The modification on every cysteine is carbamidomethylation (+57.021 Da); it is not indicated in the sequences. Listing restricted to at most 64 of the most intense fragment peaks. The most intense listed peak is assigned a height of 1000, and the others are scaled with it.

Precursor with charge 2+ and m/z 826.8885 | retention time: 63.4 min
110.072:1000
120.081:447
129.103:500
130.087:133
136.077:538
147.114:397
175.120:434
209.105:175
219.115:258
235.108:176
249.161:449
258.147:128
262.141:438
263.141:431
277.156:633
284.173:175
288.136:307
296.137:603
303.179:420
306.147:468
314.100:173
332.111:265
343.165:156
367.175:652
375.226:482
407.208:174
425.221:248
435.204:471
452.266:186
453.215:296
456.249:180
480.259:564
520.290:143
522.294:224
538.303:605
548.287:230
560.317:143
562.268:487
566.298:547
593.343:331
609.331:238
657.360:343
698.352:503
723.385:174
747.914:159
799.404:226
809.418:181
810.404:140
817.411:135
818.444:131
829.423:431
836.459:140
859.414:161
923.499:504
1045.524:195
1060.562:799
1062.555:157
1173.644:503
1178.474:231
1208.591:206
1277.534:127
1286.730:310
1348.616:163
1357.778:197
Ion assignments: 147.114 y1+, 657.360 y6+, 859.414 y8+, 1045.524 y10+, 1208.591 y11+, 332.111 b3+, 129.103 y1-H2O+, 130.087 y1-NH3+, 258.147 y2-NH3+, 314.100 b3-H2O+, 136.077 Imm-Y
Top candidate: ESDIYSVSDPEGVQK
Confidence in the match: 0.90
Modified residues: none
Calculated monoisotopic mass: 1651.7577 Da
Precursor error: +2.9 ppm
Matched intensity: 14%
Backbone bonds with an ion: 6 of 14
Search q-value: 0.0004
Measured neutral mass: 1651.762 Da
Residues the ladder does not order: E1-D3, S6-V7, S8-D9, P10-Q14
Likely co-fragmented peptide: TGHALLHSLYGQSLR (2+), giving 175.120 y1+, 296.137 b3+, 367.175 b4+, 480.259 b5+, 560.317 y5+, 593.343 b6+, 723.385 y6+, 923.499 y8+, 1060.562 y9+, 1173.644 y10+, 1286.730 y11+

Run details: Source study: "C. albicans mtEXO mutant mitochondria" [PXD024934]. Sample: Candida albicans. The proteins were cleaved with trypsin. Fragment spectra were generated by HCD and measured on LTQ Orbitrap Elite.